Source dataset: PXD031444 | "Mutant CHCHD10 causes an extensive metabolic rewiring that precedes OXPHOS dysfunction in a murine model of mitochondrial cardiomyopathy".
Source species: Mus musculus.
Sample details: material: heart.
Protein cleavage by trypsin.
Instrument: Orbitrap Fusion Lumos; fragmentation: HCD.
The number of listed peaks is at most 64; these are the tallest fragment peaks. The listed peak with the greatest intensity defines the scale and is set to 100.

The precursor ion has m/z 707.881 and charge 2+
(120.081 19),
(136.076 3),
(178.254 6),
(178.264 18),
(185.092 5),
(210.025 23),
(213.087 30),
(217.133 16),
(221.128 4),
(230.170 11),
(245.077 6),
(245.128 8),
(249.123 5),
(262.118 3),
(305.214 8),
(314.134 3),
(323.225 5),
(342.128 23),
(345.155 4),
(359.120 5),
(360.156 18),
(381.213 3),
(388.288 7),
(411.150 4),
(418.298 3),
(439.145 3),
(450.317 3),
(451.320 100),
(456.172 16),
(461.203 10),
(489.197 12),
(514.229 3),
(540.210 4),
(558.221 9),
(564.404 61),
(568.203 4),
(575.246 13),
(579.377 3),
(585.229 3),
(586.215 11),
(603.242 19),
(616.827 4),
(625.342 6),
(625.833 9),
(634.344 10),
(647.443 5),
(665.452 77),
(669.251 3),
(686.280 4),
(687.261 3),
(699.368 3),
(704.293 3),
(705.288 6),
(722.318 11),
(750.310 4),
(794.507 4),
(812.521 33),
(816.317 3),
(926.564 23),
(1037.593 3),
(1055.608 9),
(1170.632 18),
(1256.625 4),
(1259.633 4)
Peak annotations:
y1: 451.320
y2: 564.404
y3: 665.452
y4: 812.521
y5: 926.564
y6: 1055.608
y7: 1170.632
y8++: 634.344
b2: 245.128
b3: 360.156
b4: 489.197
b5: 603.242
b6: 750.310
y3-H2O: 647.443
y4-H2O: 794.507
y6-H2O: 1037.593
y8-H2O++: 625.342
y8-NH3++: 625.833
b5-H2O: 585.229
b5-NH3: 586.215
a2: 217.133
a4: 461.203
a5: 575.246
a6: 722.318
p-NH3++: 699.368
int(PD-CO): 185.092
int(PD): 213.087
int(FT-CO): 221.128
int(DE): 245.077
int(FT): 249.123
int(NF): 262.118
int(PDE): 342.128
int(DEN): 359.120
int(PDEN): 456.172
int(PDENFT): 704.293
Imm-F: 120.081
intact tag: 305.214
Top hit: FPDENFTLK[TMTpro] (very high, 99%)
Modified residues: a TMTpro tag on K9
Formula: C60[13C]7H100N12[15N]2O19
Matched intensity: 80%
From protein: Peptidyl-prolyl cis-trans isomerase F, mitochondrial (Ppif, Q99KR7)
Residues: 124-132
Taxon: Mus musculus
Measured neutral mass: 1413.747 Da